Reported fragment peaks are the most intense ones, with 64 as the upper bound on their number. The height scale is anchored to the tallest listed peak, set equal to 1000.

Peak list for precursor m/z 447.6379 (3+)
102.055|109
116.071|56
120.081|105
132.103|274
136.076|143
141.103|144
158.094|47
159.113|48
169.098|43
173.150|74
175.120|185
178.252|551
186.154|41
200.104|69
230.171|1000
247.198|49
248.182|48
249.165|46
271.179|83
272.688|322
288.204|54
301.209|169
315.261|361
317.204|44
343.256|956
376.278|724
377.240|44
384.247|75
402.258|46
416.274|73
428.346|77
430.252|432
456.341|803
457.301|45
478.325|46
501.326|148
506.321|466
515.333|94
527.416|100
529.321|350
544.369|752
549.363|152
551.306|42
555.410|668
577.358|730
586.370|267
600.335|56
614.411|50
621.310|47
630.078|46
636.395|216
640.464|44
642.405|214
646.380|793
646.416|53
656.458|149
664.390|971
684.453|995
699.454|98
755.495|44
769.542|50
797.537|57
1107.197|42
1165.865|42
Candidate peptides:
* (tmt)-LLVELPAK(tmt) [0.95]
Modifications: a TMT 6/10/11-plex tag on the N-terminus and a TMT 6/10/11-plex tag on K8
Elemental formula: C58[13C]8H115N11[15N]2O15
Calculated mass: 1339.8845 Da
Error: +5.5 ppm
Bond coverage: 6 of 7
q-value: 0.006
From protein: Abortive infection protein (Dhaf_3241, B8G1K7)
Protein's organism: Desulfitobacterium hafniense
Observed mass: 1339.892 Da
Residues whose order the peaks leave open: P6-A7
Fragment assignments:
- y1, 376.28
- y3, 544.37
- y3^2, 272.69
- b1, 343.26
- b2, 456.34
- b3, 555.41
- b4, 684.45
- b5, 797.54
- a1, 315.26
- a2, 428.35
- a3, 527.42
- a4, 656.46
- a5, 769.54
- immonium E, 102.06
- cleaved tag, 230.17

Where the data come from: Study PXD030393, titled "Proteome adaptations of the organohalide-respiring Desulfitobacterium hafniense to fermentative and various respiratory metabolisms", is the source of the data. The sample material stems from Desulfitobacterium hafniense DCB-2. Recorded for this sample: strain: DCB-2; material: cells; extract: OFF-Gel peptide fraction; fraction: 07. The sample was digested using trypsin. Mass spectrometer Orbitrap Fusion Lumos, fragmentation HCD.